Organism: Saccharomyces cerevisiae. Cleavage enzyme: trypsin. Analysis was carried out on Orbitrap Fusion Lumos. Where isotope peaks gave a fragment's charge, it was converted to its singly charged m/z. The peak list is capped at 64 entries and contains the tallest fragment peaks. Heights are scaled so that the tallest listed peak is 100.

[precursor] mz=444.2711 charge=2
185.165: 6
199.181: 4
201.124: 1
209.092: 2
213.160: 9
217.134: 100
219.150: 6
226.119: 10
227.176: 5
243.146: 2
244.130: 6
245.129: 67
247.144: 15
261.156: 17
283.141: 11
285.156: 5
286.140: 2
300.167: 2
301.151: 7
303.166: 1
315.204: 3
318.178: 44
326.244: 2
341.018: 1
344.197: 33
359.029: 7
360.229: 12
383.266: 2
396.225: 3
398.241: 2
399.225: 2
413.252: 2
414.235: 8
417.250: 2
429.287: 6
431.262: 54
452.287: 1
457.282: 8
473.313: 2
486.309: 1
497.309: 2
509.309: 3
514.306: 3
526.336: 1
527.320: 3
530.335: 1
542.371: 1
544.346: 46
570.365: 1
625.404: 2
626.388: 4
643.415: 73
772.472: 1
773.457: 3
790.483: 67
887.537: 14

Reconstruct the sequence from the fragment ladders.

The precursor, m/z 444.2711 with charge state 2+, has neutral mass 886.528 Da.

y ions: C-terminus first, starting mass water plus a proton (19.018):
y2 261.156: +242.138 = a mass that would fit E + L/I, or K + N
y3 318.178: +57.022 = G
y4 431.262: +113.084 = L/I
y5 544.346: +113.084 = L/I
y6 643.415: +99.069 = V
y7 790.483: +147.068 = F
The gap from the last y ion to the whole peptide (MH+) is 97.05, which corresponds to P

b ladder, starting at 1.007 for a proton, read from the N-terminus:
b2 245.129: +244.122 = a mass that would fit F + P, or L/I + M
b3 344.197: +99.068 = V
b4 457.282: +113.085 = L/I
b5 570.365: +113.083 = L/I
Between the last b ion and the whole peptide (MH+ - H2O): 299.16 = a mass that would fit L/I + W

The steps fix PFVLLG{242.138}, where a mass stands for residues that they leave open. Leu and Ile weigh the same, so both are written L.

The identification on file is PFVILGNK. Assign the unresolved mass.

NK weighs 242.138, for the gap of 242.138.
The peptide's calculated mass is 886.528 Da.

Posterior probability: 99%
Marked peaks: 261.156 is y2, 318.178 is y3, 431.262 is y4, 544.346 is y5, 643.415 is y6, 790.483 is y7, 245.129 is b2, 344.197 is b3, 457.282 is b4, 570.365 is b5, 243.146 is y2-H2O, 244.130 is y2-NH3, 300.167 is y3-H2O, 301.151 is y3-NH3, 413.252 is y4-H2O, 414.235 is y4-NH3, 527.320 is y5-NH3, 626.388 is y6-NH3, 773.457 is y7-NH3, 217.134 is a2, 429.287 is a4, 542.371 is a5, 887.537 is precursor, 185.165 is VI-CO internal, 199.181 is IL-CO internal, 213.160 is VI internal, 219.150 is FV-CO internal, 227.176 is IL internal, 247.144 is FV internal, 285.156 is LGN internal, 326.244 is VIL internal, 360.229 is FVI internal, 383.266 is VILG internal, 398.241 is ILGN internal, 473.313 is FVIL internal